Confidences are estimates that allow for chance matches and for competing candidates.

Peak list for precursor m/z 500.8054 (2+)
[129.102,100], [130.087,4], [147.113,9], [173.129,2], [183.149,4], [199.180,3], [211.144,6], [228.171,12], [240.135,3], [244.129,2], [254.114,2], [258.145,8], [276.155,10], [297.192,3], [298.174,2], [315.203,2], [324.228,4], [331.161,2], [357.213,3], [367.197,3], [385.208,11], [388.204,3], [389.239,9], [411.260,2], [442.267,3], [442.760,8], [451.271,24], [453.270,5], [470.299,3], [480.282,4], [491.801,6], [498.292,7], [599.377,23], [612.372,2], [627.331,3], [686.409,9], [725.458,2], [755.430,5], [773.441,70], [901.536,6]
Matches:
- VKSSPLIEK: almost certain
Chemical formula: C45H81N11O14 | Theoretical neutral mass: 999.5964 Da | Precursor mass error: -0.2 ppm | Intensity explained: 89%
Fragment assignments: 129.102: y1-H2O, 130.087: y1-NH3, 147.113: y1, 211.144: b2-NH3, 228.171: b2, 258.145: y2-H2O, 276.155: y2, 297.192: b3-H2O, 298.174: b3-NH3, 315.203: b3, 324.228: PLI internal, 385.208: b4-NH3, 389.239: y3, 411.260: SPLI internal, 442.267: y8-H2O²⁺, 442.760: y8-NH3²⁺, 451.271: y8²⁺, 453.270: PLIE internal, 491.801: parent-H2O²⁺, 599.377: y5, 612.372: b6, 686.409: y6, 725.458: b7, 755.430: y7-H2O, 773.441: y7, 901.536: y8

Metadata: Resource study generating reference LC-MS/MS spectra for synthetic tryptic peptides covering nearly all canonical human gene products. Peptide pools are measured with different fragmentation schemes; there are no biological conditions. Sample details: run type: standard. Fragment ions were generated by HCD. These are synthetic peptides, not a digest.